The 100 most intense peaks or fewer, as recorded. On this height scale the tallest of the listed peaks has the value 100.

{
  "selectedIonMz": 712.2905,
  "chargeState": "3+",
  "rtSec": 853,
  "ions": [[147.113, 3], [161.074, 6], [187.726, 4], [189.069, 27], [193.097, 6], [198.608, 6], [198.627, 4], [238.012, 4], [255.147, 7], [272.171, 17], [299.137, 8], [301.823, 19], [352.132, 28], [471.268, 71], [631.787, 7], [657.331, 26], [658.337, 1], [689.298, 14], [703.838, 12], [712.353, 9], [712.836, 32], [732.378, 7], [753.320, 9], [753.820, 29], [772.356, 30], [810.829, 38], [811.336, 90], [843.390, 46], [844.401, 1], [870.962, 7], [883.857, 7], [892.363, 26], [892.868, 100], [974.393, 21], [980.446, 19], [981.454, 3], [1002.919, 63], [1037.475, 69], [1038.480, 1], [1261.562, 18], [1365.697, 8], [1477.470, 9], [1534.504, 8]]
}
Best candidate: MGYYDEDSHGHADADAQPR (very strong, 99%)
PTMs: none
Formula: C88H123N27O34S
Theoretical neutral mass: 2133.8446 Da
Share of listed intensity explained: 49%
Backbone bonds with an ion: 12 of 18
Protein: Translation elongation factor IF5A C-terminal domain-containing protein (SMACR_01601, A0A8S8ZZ67)
Protein positions: 1-19
Species: Sordaria macrospora
Neutral mass: 2133.850 Da
Stretches of unproven order: M1-G2, E6-D7, S8-H9, A14-D15, A16-Q17, P18-R19
Peak labels:
272.171 y_2
471.268 y_4
657.331 y_6
772.356 y_7
843.390 y_8
980.446 y_9
1037.475 y_10
1261.562 y_12
753.320 y_14^2
810.829 y_15^2
892.363 y_16^2
189.069 b_2
352.132 b_3
255.147 y_2-NH3
883.857 y_16-NH3^2
161.074 a_2
658.337 y_6+i
844.401 y_8+i
981.454 y_9+i
1038.480 y_10+i

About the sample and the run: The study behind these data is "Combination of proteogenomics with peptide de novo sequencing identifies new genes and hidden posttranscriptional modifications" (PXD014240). The material is from Sordaria macrospora. Sample conditions: strain: R19027 (wild type); genotype: wild type; genome: PRJNA391581; material: mycelium; time: 7 days; medium: BMM liquid medium; method: trypsin digestion, pH 8. Digested with trypsin.